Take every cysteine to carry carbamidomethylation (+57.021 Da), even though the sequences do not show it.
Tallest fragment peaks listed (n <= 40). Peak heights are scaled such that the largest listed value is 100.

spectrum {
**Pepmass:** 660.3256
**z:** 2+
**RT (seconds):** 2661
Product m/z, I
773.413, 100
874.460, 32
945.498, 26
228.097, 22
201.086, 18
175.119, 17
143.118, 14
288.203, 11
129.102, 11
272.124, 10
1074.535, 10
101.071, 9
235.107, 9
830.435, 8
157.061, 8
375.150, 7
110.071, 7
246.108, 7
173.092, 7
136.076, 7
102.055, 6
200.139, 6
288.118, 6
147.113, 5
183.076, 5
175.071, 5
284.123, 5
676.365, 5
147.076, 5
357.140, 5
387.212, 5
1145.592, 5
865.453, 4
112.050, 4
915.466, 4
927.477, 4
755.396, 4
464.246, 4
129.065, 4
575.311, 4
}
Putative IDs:
#1 SSAEATPTASEIR (0.99)
PTMs: none | Chemical formula: C53H90N16O23 | Theoretical neutral mass: 1318.6365 Da | Precursor mass error: +0.1 ppm | Share of listed intensity explained: 76% | Backbone bonds with an ion: 9 of 12 | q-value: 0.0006 | Organism: Mus musculus | Termini: one end was not made by the enzyme
Fragment assignments:
* 102.06 = Imm-E
* 147.08 = a2
* 157.06 = b2-18
* 173.09 = internal AT
* 175.07 = b2
* 175.12 = y1
* 183.08 = internal AE-18
* 201.09 = internal AE
* 228.10 = b3-18
* 246.11 = b3
* 272.12 = internal AEA
* 288.12 = internal SAE
* 288.20 = y2
* 357.14 = b4-18
* 375.15 = b4
* 387.21 = y7^2
* 464.25 = y9-18^2
* 575.31 = y5
* 676.37 = y6
* 755.40 = y7-18
* 773.41 = y7
* 874.46 = y8
* 945.50 = y9
* 1074.54 = y10

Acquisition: Organism(s): Mus musculus. Recorded for this sample: genotype: wild type. Protein cleavage by trypsin. Instrument: Q Exactive Plus (fragmentation by HCD).